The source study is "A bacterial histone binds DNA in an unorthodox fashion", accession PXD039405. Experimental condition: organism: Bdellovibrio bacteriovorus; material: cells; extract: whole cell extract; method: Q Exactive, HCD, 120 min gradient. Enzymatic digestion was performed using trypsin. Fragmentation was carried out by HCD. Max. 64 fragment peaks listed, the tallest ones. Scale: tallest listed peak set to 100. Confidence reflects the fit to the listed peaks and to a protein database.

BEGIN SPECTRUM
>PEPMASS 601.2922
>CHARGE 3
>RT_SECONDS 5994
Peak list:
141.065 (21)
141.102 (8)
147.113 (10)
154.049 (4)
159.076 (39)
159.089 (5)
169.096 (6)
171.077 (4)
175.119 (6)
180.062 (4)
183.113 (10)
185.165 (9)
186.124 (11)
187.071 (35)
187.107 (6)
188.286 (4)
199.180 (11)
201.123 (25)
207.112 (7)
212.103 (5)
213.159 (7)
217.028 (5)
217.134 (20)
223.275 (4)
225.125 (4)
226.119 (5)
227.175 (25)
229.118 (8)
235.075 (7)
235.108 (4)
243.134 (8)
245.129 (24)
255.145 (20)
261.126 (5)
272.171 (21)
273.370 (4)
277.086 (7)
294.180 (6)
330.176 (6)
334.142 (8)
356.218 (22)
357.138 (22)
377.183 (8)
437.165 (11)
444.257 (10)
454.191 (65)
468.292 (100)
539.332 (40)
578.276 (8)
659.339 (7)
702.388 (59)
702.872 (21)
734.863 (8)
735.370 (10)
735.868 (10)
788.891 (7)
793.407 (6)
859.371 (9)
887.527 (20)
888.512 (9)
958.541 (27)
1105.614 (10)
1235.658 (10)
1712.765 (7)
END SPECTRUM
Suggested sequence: GEFSM[+15.9949]EFAK[+57.0215]YAPVPR [fairly high]
Explained intensity: 49% | From protein: Elongation factor G 2 (fusA2, Q6MP77) | Position in protein: 669-683
What each peak is: 468.29 y4, 702.39 y6, 539.33 y5, 159.08 a2, 187.07 b2, 958.54 y8, 272.17 y2, 255.15 y2-NH3, 186.12 y3++, 735.87 y12++ 2nd isotope, 735.37 y12++ isotope, 444.26 y7++, 1105.61 y9, 734.86 y12++, 334.14 b3, 141.10 AP-CO internal, 207.11 FS-CO internal, 277.09 M[+15.9949]E internal, 235.08 SM[+15.9949] internal, 169.10 AP internal, 294.18 PVP internal, 175.12 y1, 235.11 FS internal